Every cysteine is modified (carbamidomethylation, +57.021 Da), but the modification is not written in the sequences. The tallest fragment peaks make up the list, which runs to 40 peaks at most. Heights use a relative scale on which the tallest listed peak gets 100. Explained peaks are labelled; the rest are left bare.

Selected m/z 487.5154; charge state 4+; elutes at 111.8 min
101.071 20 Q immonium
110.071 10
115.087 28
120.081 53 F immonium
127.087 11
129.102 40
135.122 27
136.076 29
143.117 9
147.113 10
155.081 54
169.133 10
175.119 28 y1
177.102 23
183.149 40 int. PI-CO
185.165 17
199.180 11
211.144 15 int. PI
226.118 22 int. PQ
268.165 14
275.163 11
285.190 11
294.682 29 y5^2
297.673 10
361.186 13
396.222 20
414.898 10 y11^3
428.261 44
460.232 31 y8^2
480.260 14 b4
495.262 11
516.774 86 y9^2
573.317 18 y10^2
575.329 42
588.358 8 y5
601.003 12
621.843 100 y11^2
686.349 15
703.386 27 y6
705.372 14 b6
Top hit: FKGFPQPILSEDGSRIR
How sure: secure
PTMs: none
Molecular formula: C88H139N25O25
Intensity explained: 52%
Bonds covered: 8 of 16
Source protein: Myoferlin (MYOF, Q9NZM1)

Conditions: The biological source of the sample is Homo sapiens. Proteins were proteolysed with trypsin. Fragmentation was carried out by HCD.